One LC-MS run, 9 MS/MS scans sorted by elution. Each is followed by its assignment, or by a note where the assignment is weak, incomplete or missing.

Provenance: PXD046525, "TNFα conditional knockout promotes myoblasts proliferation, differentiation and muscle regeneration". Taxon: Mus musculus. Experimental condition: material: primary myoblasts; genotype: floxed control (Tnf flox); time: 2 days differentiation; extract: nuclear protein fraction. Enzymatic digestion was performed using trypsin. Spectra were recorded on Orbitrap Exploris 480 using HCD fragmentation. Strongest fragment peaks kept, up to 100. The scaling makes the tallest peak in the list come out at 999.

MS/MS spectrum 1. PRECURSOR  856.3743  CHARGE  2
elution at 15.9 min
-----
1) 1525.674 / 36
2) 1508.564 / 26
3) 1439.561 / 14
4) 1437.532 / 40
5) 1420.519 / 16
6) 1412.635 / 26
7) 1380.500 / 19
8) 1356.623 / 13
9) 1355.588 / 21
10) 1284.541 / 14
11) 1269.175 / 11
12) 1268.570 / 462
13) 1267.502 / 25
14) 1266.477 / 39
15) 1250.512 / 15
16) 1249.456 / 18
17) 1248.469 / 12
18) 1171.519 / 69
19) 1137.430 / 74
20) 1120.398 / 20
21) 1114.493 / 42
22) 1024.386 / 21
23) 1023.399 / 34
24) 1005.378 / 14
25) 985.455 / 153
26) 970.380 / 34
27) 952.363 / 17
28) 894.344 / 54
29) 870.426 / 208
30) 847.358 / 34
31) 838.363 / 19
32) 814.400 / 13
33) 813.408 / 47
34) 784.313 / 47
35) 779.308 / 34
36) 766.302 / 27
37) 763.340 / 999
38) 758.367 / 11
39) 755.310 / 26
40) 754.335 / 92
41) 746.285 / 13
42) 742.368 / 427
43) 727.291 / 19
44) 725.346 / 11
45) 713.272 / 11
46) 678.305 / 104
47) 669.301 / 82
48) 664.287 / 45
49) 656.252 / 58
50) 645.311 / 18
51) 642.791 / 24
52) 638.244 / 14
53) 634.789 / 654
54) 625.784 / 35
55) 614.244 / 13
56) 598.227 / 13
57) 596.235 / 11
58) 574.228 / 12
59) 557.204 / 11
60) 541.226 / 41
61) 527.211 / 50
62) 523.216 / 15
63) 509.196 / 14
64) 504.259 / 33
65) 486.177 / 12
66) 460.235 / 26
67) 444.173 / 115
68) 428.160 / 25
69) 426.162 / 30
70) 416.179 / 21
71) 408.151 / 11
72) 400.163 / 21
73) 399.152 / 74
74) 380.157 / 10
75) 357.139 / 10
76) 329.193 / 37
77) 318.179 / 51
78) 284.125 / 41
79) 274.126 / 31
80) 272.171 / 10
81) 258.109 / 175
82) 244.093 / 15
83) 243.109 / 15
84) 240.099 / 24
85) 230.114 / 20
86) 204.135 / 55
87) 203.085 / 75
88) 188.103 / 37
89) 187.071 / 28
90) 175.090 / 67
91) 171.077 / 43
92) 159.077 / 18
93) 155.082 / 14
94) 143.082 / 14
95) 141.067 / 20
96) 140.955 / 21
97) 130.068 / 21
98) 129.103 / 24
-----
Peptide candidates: unknown
Precursor neutral mass: 1710.734 Da

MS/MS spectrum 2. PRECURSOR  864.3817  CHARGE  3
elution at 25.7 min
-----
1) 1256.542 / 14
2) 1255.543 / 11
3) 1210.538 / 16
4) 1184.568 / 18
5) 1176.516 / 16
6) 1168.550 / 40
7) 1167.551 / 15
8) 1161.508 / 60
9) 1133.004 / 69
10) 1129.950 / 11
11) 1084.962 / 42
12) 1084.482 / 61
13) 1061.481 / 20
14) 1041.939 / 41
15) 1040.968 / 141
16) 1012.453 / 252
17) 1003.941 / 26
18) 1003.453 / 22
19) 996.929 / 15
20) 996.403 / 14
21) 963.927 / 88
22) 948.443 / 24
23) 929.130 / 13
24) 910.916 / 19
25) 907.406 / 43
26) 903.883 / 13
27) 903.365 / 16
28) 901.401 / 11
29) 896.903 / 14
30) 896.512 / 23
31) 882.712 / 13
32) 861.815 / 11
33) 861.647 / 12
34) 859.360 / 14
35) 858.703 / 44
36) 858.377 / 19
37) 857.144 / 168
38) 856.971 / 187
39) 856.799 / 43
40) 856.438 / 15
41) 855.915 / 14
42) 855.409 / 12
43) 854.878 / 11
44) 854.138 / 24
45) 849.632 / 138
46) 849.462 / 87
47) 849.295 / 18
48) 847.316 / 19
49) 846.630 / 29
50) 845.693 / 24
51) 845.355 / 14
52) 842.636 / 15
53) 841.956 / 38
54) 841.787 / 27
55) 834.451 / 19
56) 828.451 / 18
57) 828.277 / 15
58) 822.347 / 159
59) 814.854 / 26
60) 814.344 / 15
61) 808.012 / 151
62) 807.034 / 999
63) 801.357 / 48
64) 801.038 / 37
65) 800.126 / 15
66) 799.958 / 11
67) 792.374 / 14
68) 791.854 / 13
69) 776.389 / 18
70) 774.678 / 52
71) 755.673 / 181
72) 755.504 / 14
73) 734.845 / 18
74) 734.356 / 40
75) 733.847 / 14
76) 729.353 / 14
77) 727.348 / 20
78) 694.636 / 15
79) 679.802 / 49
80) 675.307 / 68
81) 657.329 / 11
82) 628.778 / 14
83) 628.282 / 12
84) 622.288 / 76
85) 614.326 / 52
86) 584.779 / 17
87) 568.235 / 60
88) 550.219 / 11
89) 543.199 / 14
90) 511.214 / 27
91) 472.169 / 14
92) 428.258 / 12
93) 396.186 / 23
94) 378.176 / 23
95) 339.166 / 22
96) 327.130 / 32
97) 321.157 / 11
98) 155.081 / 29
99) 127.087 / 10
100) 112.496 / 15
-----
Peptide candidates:
#1 GDPGPSGPP(ox)GIP(ox)GDDGERGDDGEVGPR, probability 90%
Chemical formula: C104H159N33O45; Protein: Collagen alpha-1(V) chain (Col5a1, O88207); Location: 646-672; Precursor neutral mass: 2590.123 Da
Annotated peaks: y25 3+ (807.03); y20 2+ (1012.45); y16 2+ (822.35); y21 2+ (1040.97); y19 2+ (963.93); y12 2+ (622.29); y23 2+ (1133.00); y22 2+ (1084.48); b7 (568.24); y24 2+ (1161.51); y6 (614.33); y24 3+ (774.68); y13 2+ (679.80); parent-NH3 3+ (858.70); y18 2+ (907.41); b4 (327.13); b6 (511.21); y20-NH3 2+ (1003.94); b11 (948.44); PGPSG internal (396.19); PGPS internal (339.17); y20-H2O 2+ (1003.45); b12 (1061.48); parent-H2O 3+ (858.38); y7 (729.35); y4 (428.26); y9 (901.40); b7-H2O (550.22)

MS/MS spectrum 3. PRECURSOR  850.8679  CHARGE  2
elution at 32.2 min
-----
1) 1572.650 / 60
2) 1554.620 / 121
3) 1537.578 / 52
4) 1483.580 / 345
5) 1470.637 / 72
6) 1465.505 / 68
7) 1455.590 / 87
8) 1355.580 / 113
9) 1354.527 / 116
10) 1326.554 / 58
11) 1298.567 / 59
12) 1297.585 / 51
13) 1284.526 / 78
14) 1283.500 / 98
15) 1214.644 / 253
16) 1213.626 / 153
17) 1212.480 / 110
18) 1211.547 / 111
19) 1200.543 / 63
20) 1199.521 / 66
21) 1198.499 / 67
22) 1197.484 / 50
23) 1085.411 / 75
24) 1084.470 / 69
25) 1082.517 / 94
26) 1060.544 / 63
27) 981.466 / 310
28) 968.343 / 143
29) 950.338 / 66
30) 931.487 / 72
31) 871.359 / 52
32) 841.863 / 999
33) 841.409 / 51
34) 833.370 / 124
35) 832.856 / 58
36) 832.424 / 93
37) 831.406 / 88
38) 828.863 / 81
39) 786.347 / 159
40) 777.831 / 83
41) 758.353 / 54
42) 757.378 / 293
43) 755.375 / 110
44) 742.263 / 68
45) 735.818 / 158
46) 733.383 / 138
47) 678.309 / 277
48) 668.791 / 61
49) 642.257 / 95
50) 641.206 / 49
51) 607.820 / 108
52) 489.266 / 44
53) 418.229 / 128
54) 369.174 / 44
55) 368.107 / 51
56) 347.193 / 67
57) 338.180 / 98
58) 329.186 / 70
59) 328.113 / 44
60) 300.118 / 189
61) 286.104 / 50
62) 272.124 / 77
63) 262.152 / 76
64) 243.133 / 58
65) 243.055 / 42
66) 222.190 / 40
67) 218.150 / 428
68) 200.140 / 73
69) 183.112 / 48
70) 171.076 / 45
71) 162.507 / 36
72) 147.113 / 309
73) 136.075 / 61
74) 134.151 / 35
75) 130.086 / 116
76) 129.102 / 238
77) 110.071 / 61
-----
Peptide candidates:
#1 ETDGSETPEPFAAEAK and a sodium ion in place of a proton (+21.982 Da), position not fixed by the fragments, probability 90%
Protein: Staphylococcal nuclease domain-containing protein 1 (Snd1, Q78PY7); Location: 234-249; Precursor neutral mass: 1699.721 Da
Annotated peaks: parent-H2O 2+ (841.86); y2 (218.15); b14 (1483.58); y1 (147.11); y13 2+ (678.31); y1-H2O (129.10); y15 2+ (786.35); y14 2+ (735.82); b9 (968.34); y7 (733.38); y4 (418.23); b15 (1554.62); y1-NH3 (130.09); b13 (1354.53); y11 (1211.55); b11 (1212.48); b12 (1283.50); a14 (1455.59); y15-NH3 2+ (777.83); AAE internal (272.12); y2-H2O (200.14); y14 (1470.64); y3-H2O (329.19); y3 (347.19); b9-H2O (950.34); y10 (1060.54); a13 (1326.55); b6 (641.21); y5 (489.27); b3-H2O (328.11)

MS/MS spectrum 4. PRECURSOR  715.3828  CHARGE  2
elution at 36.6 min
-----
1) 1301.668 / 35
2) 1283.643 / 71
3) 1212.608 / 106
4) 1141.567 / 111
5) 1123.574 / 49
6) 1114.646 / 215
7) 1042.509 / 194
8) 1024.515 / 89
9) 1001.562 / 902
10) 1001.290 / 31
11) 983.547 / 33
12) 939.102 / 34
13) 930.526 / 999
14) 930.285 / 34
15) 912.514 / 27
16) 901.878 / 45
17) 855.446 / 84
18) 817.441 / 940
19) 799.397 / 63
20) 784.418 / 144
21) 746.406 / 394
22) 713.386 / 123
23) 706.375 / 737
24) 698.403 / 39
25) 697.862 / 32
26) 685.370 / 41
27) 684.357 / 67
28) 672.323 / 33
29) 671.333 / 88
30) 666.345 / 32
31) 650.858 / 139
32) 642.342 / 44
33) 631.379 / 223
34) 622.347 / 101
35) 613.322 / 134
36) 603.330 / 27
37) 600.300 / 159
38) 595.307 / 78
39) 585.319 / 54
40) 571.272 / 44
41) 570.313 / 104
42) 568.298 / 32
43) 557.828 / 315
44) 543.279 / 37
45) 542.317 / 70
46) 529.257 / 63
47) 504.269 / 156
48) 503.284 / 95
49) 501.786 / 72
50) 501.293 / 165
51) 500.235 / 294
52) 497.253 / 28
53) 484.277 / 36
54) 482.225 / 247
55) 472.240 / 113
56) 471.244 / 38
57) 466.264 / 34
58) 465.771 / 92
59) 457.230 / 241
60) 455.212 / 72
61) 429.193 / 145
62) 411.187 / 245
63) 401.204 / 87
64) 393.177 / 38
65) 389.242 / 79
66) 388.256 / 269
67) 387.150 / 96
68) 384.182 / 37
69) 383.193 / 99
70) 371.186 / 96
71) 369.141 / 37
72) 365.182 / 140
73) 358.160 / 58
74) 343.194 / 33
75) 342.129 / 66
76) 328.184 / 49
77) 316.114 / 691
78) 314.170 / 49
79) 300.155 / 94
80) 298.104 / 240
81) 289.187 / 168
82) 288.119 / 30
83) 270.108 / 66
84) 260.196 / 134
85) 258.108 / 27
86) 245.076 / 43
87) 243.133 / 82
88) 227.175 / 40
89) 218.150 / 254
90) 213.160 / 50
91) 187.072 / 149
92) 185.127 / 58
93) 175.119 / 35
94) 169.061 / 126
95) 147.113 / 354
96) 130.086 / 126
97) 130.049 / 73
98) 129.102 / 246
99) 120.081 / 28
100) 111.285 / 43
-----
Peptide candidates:
#1 EGELALADKDVAAK, probability 99%
Chemical formula: C61H104N16O23; Protein: AHNAK nucleoprotein 2 (Ahnak2, A0A7N9VR94); Precursor neutral mass: 1428.751 Da; Cleavage: one end was not made by the enzyme
Annotated peaks: y9 (930.53); y8 (817.44); y10 (1001.56); parent-H2O 2+ (706.38); b3 (316.11); y7 (746.41); y1 (147.11); y11 2+ (557.83); b5 (500.24); y4 (388.26); y2 (218.15); b5-H2O (482.23); y1-H2O (129.10); b4-H2O (411.19); b3-H2O (298.10); y6 (631.38); y11 (1114.65); b10 (1042.51); y3 (289.19); b2 (187.07); b4 (429.19); y13 2+ (650.86); b6 (613.32); b2-H2O (169.06); y1-NH3 (130.09); a5 (472.24); b11 (1141.57); b12 (1212.61); y12 2+ (622.35); y5 (503.28); GEL internal (300.16); y9 2+ (465.77); a4 (401.20); EL internal (243.13); b6-H2O (595.31); b13 (1283.64); b7 (684.36); LA internal (185.13); b11-H2O (1123.57); ELA internal (314.17); y13-NH3 2+ (642.34); y10-H2O (983.55); b7-H2O (666.35); a3 (288.12); y9-H2O (912.51)

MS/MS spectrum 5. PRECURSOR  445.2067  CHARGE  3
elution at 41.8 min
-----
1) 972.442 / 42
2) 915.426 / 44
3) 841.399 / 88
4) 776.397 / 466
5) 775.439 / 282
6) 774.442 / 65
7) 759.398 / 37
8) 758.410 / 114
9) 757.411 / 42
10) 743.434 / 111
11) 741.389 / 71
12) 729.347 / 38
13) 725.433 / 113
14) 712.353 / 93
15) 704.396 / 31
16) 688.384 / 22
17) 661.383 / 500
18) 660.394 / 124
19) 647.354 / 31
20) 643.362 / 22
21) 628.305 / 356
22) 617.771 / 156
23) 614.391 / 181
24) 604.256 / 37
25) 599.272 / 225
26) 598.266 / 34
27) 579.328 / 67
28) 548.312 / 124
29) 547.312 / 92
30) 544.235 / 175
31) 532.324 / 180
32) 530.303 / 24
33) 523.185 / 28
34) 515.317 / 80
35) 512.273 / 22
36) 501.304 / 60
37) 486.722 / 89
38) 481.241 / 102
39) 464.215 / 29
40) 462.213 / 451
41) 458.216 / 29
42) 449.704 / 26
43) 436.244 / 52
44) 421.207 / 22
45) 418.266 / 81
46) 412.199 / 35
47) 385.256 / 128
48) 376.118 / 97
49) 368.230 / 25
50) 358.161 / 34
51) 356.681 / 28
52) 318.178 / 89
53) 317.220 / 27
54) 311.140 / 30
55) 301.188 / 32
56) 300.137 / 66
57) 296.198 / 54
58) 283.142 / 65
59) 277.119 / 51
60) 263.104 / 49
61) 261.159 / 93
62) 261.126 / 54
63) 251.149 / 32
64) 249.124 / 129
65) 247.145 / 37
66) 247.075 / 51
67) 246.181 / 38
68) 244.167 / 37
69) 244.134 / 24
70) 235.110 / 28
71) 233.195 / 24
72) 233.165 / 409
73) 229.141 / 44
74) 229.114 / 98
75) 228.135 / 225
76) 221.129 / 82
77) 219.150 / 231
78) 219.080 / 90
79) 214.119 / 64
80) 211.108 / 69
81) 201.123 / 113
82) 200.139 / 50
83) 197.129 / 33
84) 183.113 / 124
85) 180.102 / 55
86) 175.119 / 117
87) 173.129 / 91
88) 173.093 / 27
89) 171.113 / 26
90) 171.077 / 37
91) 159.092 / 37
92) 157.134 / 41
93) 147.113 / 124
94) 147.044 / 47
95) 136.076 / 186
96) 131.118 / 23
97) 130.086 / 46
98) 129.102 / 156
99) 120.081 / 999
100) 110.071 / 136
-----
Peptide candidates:
#1 VFDMELHPSCR, probability 99%
Chemical formula: C57H88N16O17S2; Protein: Procollagen C-endopeptidase enhancer 1 (Pcolce, Q61398); Location: 80-90; Precursor neutral mass: 1332.598 Da
Annotated peaks: Imm-F (120.08); y4 (462.21); a2 (219.15); y5 (599.27); y9 2+ (544.24); y10 2+ (617.77); Imm-H (110.07); y1 (175.12); DME internal (376.12); y6 (712.35); y8 2+ (486.72); y7 (841.40); y5 2+ (300.14); y8 (972.44); b2 (247.15); y7-H2O 2+ (412.20); FDME internal (523.19); y6 2+ (356.68); y7 2+ (421.21)

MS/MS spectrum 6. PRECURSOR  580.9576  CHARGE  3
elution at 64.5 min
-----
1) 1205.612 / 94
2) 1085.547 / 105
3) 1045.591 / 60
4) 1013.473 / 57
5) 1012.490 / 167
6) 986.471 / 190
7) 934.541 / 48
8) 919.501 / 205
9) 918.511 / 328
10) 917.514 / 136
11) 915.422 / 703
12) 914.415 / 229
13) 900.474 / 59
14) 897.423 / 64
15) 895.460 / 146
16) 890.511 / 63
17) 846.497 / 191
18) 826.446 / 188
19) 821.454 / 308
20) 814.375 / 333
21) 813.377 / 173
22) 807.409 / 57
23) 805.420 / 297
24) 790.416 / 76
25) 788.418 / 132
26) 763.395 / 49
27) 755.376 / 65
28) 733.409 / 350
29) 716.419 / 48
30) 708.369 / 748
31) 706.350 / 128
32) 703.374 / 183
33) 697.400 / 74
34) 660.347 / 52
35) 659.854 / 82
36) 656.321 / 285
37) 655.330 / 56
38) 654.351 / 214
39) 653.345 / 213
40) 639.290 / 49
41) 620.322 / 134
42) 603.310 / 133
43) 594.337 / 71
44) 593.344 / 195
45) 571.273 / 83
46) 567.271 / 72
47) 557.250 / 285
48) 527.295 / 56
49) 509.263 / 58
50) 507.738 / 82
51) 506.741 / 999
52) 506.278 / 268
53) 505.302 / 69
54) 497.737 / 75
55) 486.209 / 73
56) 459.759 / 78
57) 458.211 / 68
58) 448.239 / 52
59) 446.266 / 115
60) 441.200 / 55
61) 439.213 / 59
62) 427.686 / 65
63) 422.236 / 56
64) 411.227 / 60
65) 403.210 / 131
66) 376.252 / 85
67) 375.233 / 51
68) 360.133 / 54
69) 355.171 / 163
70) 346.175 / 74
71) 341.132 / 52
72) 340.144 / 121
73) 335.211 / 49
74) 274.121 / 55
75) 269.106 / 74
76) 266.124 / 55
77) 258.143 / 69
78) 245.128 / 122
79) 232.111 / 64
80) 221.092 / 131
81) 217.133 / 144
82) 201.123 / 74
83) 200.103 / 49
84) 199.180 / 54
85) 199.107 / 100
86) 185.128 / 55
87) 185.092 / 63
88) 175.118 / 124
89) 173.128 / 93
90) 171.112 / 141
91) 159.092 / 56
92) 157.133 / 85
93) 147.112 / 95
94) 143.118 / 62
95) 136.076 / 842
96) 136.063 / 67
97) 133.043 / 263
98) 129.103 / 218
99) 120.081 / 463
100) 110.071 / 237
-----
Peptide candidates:
#1 YLLHGLEC(cam)VVAMHQA, probability 99%
Chemical formula: C77H121N21O21S2; Protein: Eukaryotic translation initiation factor 5 (Eif5, P59325); Location: 311-325; Precursor neutral mass: 1739.851 Da; Cleavage: one end was not made by the enzyme
Annotated peaks: Imm-Y (136.08); y8 (915.42); y6 (656.32); y5 (557.25); Imm-C(cam) (133.04); Imm-H (110.07); b8 (986.47); b7 (826.45); y3 (355.17); AMH internal (340.14); b9 (1085.55); b6 (697.40); y4 (486.21); y8 2+ (458.21); y7 (755.38); VAMH internal (439.21); b4 (527.30); y2-H2O (200.10); y6-NH3 (639.29)

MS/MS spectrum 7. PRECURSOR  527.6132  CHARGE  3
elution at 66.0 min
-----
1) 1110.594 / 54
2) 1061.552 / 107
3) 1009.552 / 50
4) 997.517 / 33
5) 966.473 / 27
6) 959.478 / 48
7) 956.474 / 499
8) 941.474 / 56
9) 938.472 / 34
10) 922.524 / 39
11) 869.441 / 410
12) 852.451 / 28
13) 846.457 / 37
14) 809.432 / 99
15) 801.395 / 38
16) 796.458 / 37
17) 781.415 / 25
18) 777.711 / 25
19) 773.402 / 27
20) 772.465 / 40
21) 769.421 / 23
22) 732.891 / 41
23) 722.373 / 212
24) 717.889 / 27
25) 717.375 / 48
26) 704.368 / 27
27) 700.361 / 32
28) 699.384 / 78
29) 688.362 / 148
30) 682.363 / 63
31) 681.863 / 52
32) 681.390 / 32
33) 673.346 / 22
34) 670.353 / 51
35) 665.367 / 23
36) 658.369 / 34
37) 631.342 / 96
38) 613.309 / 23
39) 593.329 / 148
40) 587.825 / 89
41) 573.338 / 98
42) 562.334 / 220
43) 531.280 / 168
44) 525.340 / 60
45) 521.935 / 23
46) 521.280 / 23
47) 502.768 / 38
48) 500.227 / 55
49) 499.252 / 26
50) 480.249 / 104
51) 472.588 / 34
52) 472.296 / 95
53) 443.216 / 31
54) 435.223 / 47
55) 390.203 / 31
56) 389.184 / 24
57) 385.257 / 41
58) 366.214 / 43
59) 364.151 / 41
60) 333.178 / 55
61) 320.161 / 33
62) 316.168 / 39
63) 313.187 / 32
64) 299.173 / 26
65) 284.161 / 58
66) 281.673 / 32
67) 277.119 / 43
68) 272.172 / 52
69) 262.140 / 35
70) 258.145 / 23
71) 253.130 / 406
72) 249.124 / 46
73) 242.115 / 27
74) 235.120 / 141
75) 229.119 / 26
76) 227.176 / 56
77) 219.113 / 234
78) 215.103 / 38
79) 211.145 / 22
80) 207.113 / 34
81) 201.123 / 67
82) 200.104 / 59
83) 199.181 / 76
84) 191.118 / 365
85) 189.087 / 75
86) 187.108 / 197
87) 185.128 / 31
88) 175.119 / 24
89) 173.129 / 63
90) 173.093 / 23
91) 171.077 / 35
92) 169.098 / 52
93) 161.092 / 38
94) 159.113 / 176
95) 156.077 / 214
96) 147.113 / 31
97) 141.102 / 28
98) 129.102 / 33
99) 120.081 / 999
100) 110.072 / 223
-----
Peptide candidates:
#1 FATSLGSAFHPVLPH, probability 99%
Chemical formula: C75H109N19O19; Protein: Protein enabled homolog (Enah, Q03173); Location: 325-339; Precursor neutral mass: 1579.818 Da; Cleavage: one end was not made by the enzyme
Annotated peaks: Imm-F (120.08); y2 (253.13); a2 (191.12); b2 (219.11); Imm-H (110.07); y5 (562.33); y1 (156.08); y10 2+ (531.28); y2-H2O (235.12); y10 (1061.55); y12 2+ (631.34); y11 2+ (587.83); TS internal (189.09); SL internal (201.12); y13 2+ 13C (682.36); SL-CO internal (173.13); y13 2+ (681.86); y14 2+ (717.38); y3 (366.21); y9 2+ (502.77); TS-CO internal (161.09); y7 (846.46); TS-H2O internal (171.08); b3 (320.16); y5 2+ (281.67); b14-H2O 2+ (704.37); b4-H2O (389.18); parent-NH3 3+ (521.94); SLG internal (258.15); AT internal (173.09); LP internal (211.15)

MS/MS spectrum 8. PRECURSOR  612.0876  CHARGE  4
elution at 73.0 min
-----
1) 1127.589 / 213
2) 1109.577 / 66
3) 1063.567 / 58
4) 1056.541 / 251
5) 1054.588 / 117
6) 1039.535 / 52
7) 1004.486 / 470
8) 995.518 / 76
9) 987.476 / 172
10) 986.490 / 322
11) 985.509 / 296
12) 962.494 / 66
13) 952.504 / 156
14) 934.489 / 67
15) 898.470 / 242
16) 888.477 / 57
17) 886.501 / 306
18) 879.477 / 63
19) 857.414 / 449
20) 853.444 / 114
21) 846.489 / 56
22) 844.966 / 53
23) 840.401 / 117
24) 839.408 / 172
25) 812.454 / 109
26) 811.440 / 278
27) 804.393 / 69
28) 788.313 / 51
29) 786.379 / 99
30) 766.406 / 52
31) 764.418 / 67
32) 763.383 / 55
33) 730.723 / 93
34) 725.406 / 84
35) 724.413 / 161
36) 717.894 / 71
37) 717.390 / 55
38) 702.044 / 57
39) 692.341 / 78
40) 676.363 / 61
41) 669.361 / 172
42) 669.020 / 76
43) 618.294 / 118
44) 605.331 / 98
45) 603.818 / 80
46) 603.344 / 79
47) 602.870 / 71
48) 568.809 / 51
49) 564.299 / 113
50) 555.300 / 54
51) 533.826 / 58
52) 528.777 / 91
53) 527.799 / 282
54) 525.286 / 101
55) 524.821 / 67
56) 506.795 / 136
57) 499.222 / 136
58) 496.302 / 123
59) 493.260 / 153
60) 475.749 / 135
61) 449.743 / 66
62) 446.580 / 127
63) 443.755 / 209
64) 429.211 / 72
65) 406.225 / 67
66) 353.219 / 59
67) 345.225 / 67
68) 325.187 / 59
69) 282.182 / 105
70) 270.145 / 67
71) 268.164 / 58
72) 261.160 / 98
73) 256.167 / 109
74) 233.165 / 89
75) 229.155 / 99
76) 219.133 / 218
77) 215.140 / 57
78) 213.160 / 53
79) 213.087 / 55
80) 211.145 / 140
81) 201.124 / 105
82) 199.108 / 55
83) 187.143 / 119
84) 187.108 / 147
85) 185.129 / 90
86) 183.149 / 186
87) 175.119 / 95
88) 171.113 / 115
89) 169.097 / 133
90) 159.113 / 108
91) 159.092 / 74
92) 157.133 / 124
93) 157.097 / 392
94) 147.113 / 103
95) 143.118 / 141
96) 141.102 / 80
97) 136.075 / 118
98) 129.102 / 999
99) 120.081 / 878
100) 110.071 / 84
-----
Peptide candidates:
#1 GVVSVDISHTLPIAASSSLDAHIR, probability 90%
Chemical formula: C106H177N31O35; Protein: Superkiller complex protein 8 (Skic8, Q9ERF3); Location: 66-89; Precursor neutral mass: 2444.321 Da; Cleavage: one end was not made by the enzyme
Annotated peaks: a2 (129.10); b2 (157.10); y9 (985.51); y7 (811.44); y10 (1056.54); y8 (898.47); y11 (1127.59); y13 2+ (669.36); y6 (724.41); y9 2+ (493.26); y13 3+ (446.58); y4 (496.30); y11 2+ (564.30); b3 (256.17); PIA internal (282.18); y1 (175.12); y21 3+ (730.72); y10 2+ (528.78); Imm-H (110.07); b10 (995.52); y14-NH3 2+ 13C (717.89); y7 2+ (406.23); y11-H2O (1109.58); y8 2+ (449.74); y17-H2O 2+ (879.48); PIAA internal (353.22); b4-H2O (325.19); y17 2+ (888.48); y14-NH3 2+ (717.39); y16 2+ (844.97); y10-NH3 (1039.54)

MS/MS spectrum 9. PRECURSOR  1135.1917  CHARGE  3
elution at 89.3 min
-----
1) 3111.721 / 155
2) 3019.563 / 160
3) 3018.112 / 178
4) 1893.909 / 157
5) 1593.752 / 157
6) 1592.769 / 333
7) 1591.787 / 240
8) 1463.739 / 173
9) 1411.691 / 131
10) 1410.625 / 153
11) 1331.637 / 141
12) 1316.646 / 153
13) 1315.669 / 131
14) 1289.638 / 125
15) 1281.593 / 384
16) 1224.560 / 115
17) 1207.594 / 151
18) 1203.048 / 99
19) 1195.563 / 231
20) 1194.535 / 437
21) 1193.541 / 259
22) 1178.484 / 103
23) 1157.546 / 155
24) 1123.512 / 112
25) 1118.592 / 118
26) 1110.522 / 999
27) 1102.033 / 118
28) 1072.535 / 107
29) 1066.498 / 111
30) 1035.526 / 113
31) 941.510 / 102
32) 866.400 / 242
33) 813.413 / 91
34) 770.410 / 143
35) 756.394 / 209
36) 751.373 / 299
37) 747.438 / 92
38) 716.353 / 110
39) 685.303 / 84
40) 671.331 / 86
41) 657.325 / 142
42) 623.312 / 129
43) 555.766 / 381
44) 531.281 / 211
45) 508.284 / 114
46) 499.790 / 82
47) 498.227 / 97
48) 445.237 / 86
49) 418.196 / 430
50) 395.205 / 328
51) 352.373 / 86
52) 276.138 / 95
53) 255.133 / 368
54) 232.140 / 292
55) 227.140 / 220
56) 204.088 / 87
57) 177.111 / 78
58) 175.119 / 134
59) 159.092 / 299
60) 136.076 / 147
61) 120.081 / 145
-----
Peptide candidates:
#1 (+26)-DLYLASVFHATAFEWDTEGNPFDQDIYGR, probability 80%
Precursor neutral mass: 3402.553 Da
Annotated peaks: y9 (1110.52); b3 (418.20); y11 (1281.59); y9 2+ (555.77); b2 (255.13); y3 (395.21); y6 (751.37); Imm-W (159.09); y2 (232.14); y7 (866.40); b14 (1591.79); a2 (227.14); b4 (531.28); y12 (1410.63); Imm-Y (136.08); Imm-F (120.08); b7-H2O (770.41); y1 (175.12); b12 (1315.67); y5 (623.31); y10 (1224.56); y4 (508.28); b9 (1072.54); y8-H2O 2+ (498.23); b6-H2O (671.33)